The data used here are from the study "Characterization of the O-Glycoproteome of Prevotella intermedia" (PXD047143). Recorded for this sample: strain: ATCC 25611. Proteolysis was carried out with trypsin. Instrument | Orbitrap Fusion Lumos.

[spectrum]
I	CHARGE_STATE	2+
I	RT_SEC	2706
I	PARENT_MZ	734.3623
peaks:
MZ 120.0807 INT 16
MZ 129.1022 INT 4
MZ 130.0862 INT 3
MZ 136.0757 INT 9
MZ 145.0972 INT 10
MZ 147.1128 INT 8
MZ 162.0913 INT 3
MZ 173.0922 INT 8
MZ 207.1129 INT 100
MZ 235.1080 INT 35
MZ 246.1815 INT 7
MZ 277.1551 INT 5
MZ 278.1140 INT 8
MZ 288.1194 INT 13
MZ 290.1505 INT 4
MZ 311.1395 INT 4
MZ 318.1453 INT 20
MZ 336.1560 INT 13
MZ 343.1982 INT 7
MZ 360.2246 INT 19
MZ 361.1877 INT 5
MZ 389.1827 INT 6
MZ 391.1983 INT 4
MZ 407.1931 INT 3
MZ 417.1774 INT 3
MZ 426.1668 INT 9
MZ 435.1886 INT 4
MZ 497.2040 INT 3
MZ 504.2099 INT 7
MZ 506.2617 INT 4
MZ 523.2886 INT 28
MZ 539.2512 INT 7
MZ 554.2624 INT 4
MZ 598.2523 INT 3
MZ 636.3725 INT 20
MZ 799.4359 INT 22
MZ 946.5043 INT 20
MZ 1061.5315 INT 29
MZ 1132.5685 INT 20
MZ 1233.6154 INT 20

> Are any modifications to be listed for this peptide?
The answer is no.

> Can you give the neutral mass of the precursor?
Taking the proton mass 1.00728 off the m/z and then multiplying by 2 gives 1466.710 Da.

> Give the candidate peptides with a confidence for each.
SFTADFYLYNVK (near certain)

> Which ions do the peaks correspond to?
a2 207.1129
b2 235.1080
y8 1061.5315
y4 523.2886
y6 799.4359
b3-18 318.1453
y9 1132.5685
y10 1233.6154
y7 946.5043
y5 636.3725
y3 360.2246
immonium F 120.0807
int TAD 288.1194
b3 336.1560
int TA-28 145.0972
int DFY 426.1668
immonium Y 136.0757
int YN 278.1140
int TA 173.0922
y1 147.1128
y2 246.1815
b5-18 504.2099
int DFYL 539.2512
y3-17 343.1982
b4-18 389.1827
int YL 277.1551
y1-18 129.1022
y4-17 506.2617
int FY 311.1395
int LYN 391.1983
int FTAD 435.1886
int YLYN 554.2624
b4 407.1931
int ADFY 497.2040
y1-17 130.0862